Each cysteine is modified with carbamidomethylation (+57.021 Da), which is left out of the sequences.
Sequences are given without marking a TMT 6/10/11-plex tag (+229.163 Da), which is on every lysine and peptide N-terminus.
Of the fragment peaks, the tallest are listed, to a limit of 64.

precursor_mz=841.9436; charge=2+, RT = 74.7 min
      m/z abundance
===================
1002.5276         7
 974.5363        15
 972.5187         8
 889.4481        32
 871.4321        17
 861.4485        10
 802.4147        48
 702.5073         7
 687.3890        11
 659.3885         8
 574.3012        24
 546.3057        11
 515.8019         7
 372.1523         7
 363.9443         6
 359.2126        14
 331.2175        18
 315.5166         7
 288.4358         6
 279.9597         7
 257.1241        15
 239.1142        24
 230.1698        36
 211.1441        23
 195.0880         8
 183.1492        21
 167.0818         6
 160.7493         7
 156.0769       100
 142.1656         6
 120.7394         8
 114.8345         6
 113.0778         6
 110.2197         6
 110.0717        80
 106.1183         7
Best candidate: ETNLDSLPLVDTH
Confidence in the match: almost certain
PTMs: only the fixed ones; Elemental formula: C70[13C]4H120N17[15N]O26; Calculated monoisotopic mass: 1681.8726 Da; Error: +0.0 ppm; Explained intensity: 83%; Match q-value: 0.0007; Source protein: Vimentin (VIM, P08670); Precursor neutral mass: 1681.873 Da; Cleavage: one end was not made by the enzyme; Stretches of unproven order: T2-N3, P8-V10
Fragment assignments: y1 156.0769, y2 257.1241, y3 372.1523, b1 359.2126, b3 574.3012, b4 687.3890, b5 802.4147, b6 889.4481, b7 1002.5276, y2-18 239.1142, b6-18 871.4321, a1 331.2175, a3 546.3057, a4 659.3885, a6 861.4485, a7 974.5363, int(LP-28) 183.1492, int(LP) 211.1441, imm H 110.0717, tag ion 230.1698

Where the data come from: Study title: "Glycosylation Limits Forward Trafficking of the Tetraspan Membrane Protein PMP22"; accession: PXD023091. Origin (species): Homo sapiens. Recorded for this sample: strain: HEK293; material: cell lysate; treatment: anti-myc co-immunoprecipitation (PMP22 bait); extract: anti-myc immunoprecipitate; method: TMT 6-plex, MudPIT LC-MS/MS. Protease used: trypsin. Fragmentation was done with HCD.